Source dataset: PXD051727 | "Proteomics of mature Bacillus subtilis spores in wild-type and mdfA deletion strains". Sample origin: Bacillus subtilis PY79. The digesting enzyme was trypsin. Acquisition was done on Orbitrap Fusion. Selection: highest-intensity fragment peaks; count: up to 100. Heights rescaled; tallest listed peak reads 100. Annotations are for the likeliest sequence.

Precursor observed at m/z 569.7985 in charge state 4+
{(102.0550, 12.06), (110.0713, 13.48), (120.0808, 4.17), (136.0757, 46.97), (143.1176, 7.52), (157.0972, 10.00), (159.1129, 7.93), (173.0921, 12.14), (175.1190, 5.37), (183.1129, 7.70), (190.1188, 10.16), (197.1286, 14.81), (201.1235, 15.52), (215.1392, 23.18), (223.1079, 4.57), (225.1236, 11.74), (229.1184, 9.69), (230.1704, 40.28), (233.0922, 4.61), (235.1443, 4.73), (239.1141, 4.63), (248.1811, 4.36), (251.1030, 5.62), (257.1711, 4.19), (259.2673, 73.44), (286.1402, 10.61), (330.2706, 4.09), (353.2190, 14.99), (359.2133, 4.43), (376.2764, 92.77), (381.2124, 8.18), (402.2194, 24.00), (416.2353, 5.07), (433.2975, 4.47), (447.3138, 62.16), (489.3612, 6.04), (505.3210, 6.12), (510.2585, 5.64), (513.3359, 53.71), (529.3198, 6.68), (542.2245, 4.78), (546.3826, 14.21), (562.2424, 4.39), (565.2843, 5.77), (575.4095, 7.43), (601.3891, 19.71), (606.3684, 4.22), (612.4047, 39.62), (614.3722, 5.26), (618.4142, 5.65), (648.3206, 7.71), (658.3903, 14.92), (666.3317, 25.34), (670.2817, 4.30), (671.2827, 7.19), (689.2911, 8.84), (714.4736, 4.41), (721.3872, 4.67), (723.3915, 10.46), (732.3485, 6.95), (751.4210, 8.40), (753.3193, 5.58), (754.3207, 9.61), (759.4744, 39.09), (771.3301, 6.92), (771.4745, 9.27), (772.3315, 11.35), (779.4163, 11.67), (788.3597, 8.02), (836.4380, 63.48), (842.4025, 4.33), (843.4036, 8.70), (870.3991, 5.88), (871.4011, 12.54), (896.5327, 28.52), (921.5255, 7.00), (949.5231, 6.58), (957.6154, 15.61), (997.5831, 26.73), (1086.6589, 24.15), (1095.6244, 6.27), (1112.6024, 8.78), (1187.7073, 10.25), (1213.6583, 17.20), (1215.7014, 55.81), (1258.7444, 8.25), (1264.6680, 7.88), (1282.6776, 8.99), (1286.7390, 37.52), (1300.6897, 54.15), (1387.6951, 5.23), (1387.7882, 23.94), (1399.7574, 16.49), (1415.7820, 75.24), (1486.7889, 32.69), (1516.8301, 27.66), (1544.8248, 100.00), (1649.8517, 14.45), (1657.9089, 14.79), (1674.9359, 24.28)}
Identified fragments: {"102.0550": "a1", "110.0713": "immonium H", "120.0808": "immonium F", "136.0757": "immonium Y", "215.1392": "a2", "225.1236": "b2-18", "230.1704": "cleaved tag", "257.1711": "y2(2+)", "286.1402": "int. GVE", "376.2764": "y1", "381.2124": "b4-18", "510.2585": "b5-18", "513.3359": "y2", "612.4047": "y3", "759.4744": "y4", "896.5327": "y5", "997.5831": "y6", "1112.6024": "y7", "1213.6583": "y8", "1282.6776": "y9-18", "1300.6897": "y9", "1399.7574": "y10", "1486.7889": "y11", "1649.8517": "y12"}
Peptide call: ELGVEVYSVSTDTHFVHK[TMT6plex]
Match confidence: 99%
Other candidates: none close
Mods: a TMT 6/10/11-plex tag on K18
Formula: C100[13C]4H159N24[15N]O32
Monoisotopic mass: 2275.1688 Da
Explained intensity: 35%
Backbone bonds with an ion: 12 of 17
From protein: Alkyl hydroperoxide reductase C (ahpC, P80239)
Residues: 63-80
Taxon: Bacillus subtilis
Measured neutral mass: 2275.165 Da